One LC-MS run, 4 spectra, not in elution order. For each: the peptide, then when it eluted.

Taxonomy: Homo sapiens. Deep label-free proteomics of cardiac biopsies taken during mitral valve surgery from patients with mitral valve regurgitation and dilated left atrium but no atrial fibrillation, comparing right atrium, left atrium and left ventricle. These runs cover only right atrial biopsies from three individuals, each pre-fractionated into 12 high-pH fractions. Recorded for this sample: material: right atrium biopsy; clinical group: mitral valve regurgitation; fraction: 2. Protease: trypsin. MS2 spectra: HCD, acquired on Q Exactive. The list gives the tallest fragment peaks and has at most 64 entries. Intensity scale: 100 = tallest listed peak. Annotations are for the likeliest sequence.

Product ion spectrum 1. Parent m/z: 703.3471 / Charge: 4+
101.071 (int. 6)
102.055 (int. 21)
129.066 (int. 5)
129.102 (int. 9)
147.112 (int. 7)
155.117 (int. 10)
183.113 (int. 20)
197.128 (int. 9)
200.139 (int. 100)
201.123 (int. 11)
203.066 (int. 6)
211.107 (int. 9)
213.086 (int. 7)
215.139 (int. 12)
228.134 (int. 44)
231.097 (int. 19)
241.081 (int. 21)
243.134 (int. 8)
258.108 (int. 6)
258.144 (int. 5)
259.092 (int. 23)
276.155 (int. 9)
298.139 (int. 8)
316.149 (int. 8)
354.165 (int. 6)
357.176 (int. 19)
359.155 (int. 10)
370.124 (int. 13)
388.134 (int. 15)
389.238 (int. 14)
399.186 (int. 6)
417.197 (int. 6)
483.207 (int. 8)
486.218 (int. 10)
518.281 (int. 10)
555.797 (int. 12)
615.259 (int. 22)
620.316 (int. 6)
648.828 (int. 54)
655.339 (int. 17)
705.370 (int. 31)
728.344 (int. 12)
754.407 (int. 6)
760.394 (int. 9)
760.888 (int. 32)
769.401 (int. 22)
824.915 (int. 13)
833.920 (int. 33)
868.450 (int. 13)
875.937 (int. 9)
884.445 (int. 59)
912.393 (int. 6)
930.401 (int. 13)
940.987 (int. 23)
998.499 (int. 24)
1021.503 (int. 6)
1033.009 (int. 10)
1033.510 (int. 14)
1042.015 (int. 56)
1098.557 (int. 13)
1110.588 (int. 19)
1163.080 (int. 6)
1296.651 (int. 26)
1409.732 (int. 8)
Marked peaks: {"a2": 200.139, "y16++": 884.445, "y19++": 1042.015, "y12++": 648.828, "b2": 228.134, "y15++": 833.920, "y14-NH3++": 760.888, "y13++": 705.370, "y12": 1296.651, "y18++": 998.499, "y17++": 940.987, "int Q(+0.98)E": 259.092, "y14++": 769.401, "b5": 615.259, "Imm-E": 102.055, "int Q(+0.98)E-H2O": 241.081, "int IS-H2O": 183.113, "int TE": 231.097, "b3": 357.176, "y10": 1110.588, "y5": 655.339, "int Q(+0.98)EE": 388.134, "y19-NH3++": 1033.510, "y3": 389.238, "y15-H2O++": 824.915, "y20++": 1098.557, "b8": 930.401, "y7": 868.450, "int Q(+0.98)EE-H2O": 370.124, "y10++": 555.797, "int LT": 215.139, "b6": 728.344, "int IS": 201.123, "y4": 518.281, "b4": 486.218, "y19-H2O++": 1033.009, "int TEQ": 359.155, "y14-H2O++": 760.394, "y2": 276.155, "int LT-H2O": 197.128, "y16-NH3++": 875.937, "y1-H2O": 129.102, "b2-NH3": 211.107, "y13": 1409.732, "int LQ(+0.98)": 243.134, "int ISD-H2O": 298.139, "int ISD": 316.149, "int TE-H2O": 213.086, "y1": 147.112, "Imm-Q": 101.071, "y21++": 1163.080, "b8-H2O": 912.393, "int SD": 203.066, "int EQ": 258.108, "y11++": 620.316, "y6": 754.407, "int SDLT": 417.197, "y2-H2O": 258.144}
Suggested sequence: NLQ(+0.98)EEISDLTEQLGEGGKNVHELEK
How sure: firm
Other possibilities: none in contention
Recorded at 54.9 min

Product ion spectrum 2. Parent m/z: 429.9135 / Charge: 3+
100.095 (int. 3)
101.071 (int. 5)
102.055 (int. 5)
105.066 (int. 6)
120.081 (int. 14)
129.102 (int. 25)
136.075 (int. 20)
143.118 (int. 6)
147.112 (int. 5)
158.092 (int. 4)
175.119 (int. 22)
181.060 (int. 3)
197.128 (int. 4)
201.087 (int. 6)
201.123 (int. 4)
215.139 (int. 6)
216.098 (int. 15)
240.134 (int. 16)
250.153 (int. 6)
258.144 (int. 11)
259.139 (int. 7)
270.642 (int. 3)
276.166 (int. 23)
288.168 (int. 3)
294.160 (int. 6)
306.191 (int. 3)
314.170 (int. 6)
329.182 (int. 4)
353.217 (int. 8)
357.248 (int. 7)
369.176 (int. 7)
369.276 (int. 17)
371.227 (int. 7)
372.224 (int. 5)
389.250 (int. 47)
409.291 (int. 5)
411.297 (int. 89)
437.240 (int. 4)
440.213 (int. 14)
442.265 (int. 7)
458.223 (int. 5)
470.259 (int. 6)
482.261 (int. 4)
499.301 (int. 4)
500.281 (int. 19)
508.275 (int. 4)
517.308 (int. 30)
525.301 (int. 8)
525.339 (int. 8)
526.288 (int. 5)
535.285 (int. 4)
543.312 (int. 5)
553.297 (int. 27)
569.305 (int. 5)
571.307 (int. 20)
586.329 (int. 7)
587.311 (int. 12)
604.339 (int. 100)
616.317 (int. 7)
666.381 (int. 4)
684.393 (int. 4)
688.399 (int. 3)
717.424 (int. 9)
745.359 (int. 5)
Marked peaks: {"y5": 604.339, "y3": 389.250, "y4": 517.308, "b5-H2O": 553.297, "y2": 276.166, "y1": 175.119, "b5": 571.307, "y4-NH3": 500.281, "b2-H2O": 240.134, "int SQ": 216.098, "b4-H2O": 440.213, "y5-NH3": 587.311, "b2": 258.144, "y6": 717.424, "y5-H2O": 586.329, "b3-H2O": 369.176, "int KEAL": 442.265, "y2-NH3": 259.139, "int LT": 215.139, "int EAL": 314.170, "y4-H2O++": 250.153, "int EA": 201.087, "y5-NH3++": 294.160, "y3-NH3": 372.224, "a5": 543.312, "Imm-Q": 101.071, "a1": 102.055, "b4": 458.223, "int KEA": 329.182, "int LT-H2O": 197.128, "y1-NH3": 158.092, "b6": 684.393, "y4-H2O": 499.301, "b6-H2O": 666.381, "int IS": 201.123}
Suggested sequence: EKEALISQLTR
How sure: firm
Other possibilities: none in contention
Recorded at 31.7 min

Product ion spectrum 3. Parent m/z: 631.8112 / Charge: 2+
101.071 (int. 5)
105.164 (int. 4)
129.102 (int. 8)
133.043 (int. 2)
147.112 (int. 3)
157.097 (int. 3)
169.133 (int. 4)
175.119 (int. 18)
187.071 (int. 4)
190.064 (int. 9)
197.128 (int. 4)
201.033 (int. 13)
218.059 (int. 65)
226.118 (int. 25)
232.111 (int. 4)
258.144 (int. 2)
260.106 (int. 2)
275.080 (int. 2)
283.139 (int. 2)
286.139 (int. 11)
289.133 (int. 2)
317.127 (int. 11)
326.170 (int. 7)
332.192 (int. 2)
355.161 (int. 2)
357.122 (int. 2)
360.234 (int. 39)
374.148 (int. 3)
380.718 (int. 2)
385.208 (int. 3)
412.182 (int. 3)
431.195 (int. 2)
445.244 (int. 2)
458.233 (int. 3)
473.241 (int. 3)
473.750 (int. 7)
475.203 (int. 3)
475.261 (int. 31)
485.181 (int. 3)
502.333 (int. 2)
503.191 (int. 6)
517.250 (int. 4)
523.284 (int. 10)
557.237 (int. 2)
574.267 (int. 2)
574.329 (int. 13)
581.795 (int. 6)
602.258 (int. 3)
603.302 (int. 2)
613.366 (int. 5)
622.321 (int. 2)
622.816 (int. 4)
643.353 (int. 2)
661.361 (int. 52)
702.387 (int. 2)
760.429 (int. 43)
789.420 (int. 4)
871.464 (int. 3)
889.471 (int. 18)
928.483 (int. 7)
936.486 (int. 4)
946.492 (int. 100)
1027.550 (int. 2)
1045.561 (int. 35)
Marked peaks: {"y9": 946.492, "b2": 218.059, "y6": 661.361, "y7": 760.429, "y3": 360.234, "y10": 1045.561, "y4": 475.261, "y1": 175.119, "y8": 889.471, "y5": 574.329, "int VGE": 286.139, "b3": 317.127, "y10++": 523.284, "a2": 190.064, "int VG-CO": 129.102, "y9-H2O": 928.483, "y9++": 473.750, "b5": 503.191, "int C(+57.02)V-CO": 232.111, "int GE": 187.071, "b4": 374.148, "b5-H2O": 485.181, "y8-H2O": 871.464, "b6": 602.258, "y4-NH3": 458.233, "int VG": 157.097, "int VGEV": 385.208, "int C(+57.02)V": 260.106, "y7++": 380.718, "y6-H2O": 643.353, "y8++": 445.244, "y11++": 603.302, "a3": 289.133, "y10-H2O": 1027.550, "Imm-C(cam)": 133.043, "a6": 574.267}
Suggested sequence: GC(+57.02)VGEVSVN(+0.98)GKR
How sure: firm
Other possibilities: none in contention
Recorded at 15.0 min

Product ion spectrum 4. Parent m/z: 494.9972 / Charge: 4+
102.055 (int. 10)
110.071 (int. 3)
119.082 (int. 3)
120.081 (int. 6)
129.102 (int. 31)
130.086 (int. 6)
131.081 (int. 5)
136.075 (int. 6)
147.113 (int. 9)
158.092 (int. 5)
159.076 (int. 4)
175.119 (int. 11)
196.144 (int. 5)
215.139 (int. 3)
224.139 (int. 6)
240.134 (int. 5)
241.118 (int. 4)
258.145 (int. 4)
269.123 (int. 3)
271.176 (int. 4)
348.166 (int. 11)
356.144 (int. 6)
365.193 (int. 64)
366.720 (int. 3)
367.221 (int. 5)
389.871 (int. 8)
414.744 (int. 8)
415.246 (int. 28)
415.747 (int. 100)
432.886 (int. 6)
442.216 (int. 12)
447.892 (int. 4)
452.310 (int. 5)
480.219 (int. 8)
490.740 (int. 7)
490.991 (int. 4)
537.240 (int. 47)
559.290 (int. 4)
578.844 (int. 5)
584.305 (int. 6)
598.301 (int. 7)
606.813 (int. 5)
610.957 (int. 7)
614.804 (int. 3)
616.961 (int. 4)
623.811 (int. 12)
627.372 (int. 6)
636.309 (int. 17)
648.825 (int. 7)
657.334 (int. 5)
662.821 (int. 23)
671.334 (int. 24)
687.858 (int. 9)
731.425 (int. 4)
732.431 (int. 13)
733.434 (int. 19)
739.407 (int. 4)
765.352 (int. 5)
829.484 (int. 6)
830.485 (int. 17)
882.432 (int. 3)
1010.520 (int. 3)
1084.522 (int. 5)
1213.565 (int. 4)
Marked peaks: {"y2": 365.193, "y4": 537.240, "b11++": 671.334, "b11-NH3++": 662.821, "y5": 636.309, "y10++": 623.811, "y2-NH3": 348.166, "y1": 175.119, "Imm-E": 102.055, "y11++": 687.858, "y3": 480.219, "p-NH3++++": 490.740, "b10-NH3++": 598.301, "b3-NH3": 356.144, "y6": 765.352, "y1-NH3": 158.092, "b10++": 606.813, "b2-H2O": 240.134, "b11+++": 447.892, "y15+++": 616.961, "p-NH3++++ isotope": 490.991, "b2-NH3": 241.118, "y9++": 559.290, "b2": 258.145, "y10-H2O++": 614.804, "y4++": 269.123}
Suggested sequence: KEDTEKERPVEVGDW(+3.99)R
How sure: good
Other possibilities: none in contention
Recorded at 19.7 min